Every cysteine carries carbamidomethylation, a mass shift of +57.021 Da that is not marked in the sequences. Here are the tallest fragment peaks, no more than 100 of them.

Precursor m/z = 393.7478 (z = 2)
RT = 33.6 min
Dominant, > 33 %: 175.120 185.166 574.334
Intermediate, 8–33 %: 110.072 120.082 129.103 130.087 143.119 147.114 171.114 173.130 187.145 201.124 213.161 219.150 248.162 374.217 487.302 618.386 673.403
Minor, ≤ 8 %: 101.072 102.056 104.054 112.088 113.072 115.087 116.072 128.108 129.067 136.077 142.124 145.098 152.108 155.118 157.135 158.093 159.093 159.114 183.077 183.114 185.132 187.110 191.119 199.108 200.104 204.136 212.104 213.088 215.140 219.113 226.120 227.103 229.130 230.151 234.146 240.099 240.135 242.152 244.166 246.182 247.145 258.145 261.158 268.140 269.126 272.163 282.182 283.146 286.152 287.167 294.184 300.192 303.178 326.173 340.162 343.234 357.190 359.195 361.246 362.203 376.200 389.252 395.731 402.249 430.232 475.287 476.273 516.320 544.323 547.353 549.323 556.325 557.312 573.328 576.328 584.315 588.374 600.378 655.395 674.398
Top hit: LVSIAQR
Reliability: very strong, 99%
Modifications: none
Elemental formula: C34H63N11O10
Protein match: DNA repair protein RAD51 homolog (RAD51, Q59UY8)
Residues: 188-194
Peak annotations: Q immonium 101.072, R-17 immonium 112.088, y1-17 158.093, int(VS-28) 159.114, int(SI-28) 173.130, y1 175.120, int(SI-18) 183.114, a2 185.166, int(VS) 187.110, int(AQ) 200.104, int(SI) 201.124, b2 213.161, int(SIA) 272.163, b3-18 282.182, y2-17 286.152, b3 300.192, y2 303.178, y3-17 357.190, y3 374.217, y4 487.302, y5-18 556.325, y5-17 557.312, y5 574.334, y6-18 655.395, y6 673.403

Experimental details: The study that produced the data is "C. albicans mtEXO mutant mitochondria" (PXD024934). The sample material stems from Candida albicans. The sample: material: isolated mitochondria; extract: FASP trypsin digest. Peptides were produced with trypsin as the protease. MS2 spectra: HCD, acquired on LTQ Orbitrap Elite.